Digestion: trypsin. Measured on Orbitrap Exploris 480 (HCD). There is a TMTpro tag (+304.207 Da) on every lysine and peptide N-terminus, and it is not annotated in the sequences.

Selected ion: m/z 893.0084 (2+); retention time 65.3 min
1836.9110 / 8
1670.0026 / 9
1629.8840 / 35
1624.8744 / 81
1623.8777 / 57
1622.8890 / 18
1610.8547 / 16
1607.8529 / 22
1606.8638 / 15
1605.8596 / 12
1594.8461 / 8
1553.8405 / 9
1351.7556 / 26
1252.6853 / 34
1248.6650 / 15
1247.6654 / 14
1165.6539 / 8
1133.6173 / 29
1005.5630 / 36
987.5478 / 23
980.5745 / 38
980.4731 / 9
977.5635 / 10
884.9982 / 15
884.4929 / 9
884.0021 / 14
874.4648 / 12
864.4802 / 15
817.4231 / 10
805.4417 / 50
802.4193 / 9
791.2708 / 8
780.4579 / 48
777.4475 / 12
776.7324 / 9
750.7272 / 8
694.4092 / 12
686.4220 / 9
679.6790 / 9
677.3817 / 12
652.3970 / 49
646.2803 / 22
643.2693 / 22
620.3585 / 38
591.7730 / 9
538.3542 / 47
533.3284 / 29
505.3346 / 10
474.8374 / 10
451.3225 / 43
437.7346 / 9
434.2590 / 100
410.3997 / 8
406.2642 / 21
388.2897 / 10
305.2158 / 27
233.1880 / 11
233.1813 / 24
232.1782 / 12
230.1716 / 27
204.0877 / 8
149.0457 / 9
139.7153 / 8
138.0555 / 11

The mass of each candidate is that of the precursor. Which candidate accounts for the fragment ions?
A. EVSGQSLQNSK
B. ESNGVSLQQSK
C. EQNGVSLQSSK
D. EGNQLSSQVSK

Select A (EVSGQSLQNSK). b and y ions matched in the spectrum: 16 for A, 5 for B, 5 for C and 5 for D.

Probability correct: 99%
Fragment ions: 305.22 [tag ion]; 406.26 [a1]; 434.26 [b1]; 451.32 [y1]; 505.33 [a2]; 533.33 [b2]; 538.35 [y2]; 620.36 [b3]; 652.40 [y3]; 677.38 [b4]; 777.45 [a5]; 780.46 [y4]; 805.44 [b5]; 874.46 [b6-H2O]; 884.00 [p-H2O(2+)]; 884.49 [p-NH3(2+)]; 885.00 [p-NH3(2+) M+1]; 977.56 [a7]; 980.57 [y6]; 987.55 [b7-H2O]; 1005.56 [b7]; 1133.62 [b8]; 1165.65 [y8]; 1247.67 [b9]; 1248.67 [b9 M+1]; 1252.69 [y9]; 1351.76 [y10]